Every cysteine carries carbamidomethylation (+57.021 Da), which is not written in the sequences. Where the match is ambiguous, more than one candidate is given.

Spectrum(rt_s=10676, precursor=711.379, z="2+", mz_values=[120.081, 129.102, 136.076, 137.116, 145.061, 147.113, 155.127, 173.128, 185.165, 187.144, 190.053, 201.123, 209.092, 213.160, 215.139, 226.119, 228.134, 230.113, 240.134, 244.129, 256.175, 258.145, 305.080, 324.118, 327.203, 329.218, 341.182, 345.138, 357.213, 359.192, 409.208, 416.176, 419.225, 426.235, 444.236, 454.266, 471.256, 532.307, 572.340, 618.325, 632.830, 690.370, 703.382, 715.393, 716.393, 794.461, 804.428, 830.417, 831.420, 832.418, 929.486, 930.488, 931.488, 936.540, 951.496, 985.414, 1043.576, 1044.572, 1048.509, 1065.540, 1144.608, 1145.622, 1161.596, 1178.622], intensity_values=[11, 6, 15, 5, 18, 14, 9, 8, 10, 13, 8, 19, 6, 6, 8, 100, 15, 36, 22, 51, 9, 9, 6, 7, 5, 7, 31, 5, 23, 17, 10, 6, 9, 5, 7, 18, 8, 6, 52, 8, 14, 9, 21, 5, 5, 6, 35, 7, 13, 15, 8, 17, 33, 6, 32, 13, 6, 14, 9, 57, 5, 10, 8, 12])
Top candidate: [Carbamyl]-TVINFTMPNTIK
How sure: very high
Mods: carbamylation on the N-terminus
Formula: C63H104N16O19S
Theoretical neutral mass: 1420.7384 Da
Intensity explained: 54%
Bonds covered: 8 of 11
From protein: Probable ATP-dependent RNA helicase DDX27 (DDX27, Q96GQ7)
Position in protein: 503-514
Protein's organism: Homo sapiens
Measured neutral mass: 1420.743 Da
Fragment ions: 226.12 b2-H2O | 1065.54 y9 | 572.34 y5 | 244.13 b2 | 804.43 y7 | 951.50 y8 | 357.21 b3 | 703.38 y6 | 145.06 b1 | 228.13 internal IN | 147.11 y1 | 187.14 internal TI-CO | 1178.62 y10 | 120.08 Imm-F | 185.17 internal VI-CO | 1048.51 y9-NH3 | 618.33 b5 | 215.14 internal TI | 1161.60 y10-NH3 | 471.26 b4 | 329.22 a3 | 129.10 y1-H2O | 213.16 internal VI | 327.20 internal VIN | 426.24 internal PNTI

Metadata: The sample analysed here came from Homo sapiens. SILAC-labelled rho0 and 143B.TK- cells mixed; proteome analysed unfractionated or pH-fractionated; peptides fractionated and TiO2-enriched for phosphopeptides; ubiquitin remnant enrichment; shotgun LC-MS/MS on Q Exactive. Conditions of this sample: material: cells; strain: 143B.TK- and its rho0 derivative (mixed); method: SILAC labelling, Q Exactive; silac mix: rho0 cells versus parental 143B.TK- cells. Enzymatic digestion was performed using trypsin. Fragmentation was carried out by HCD.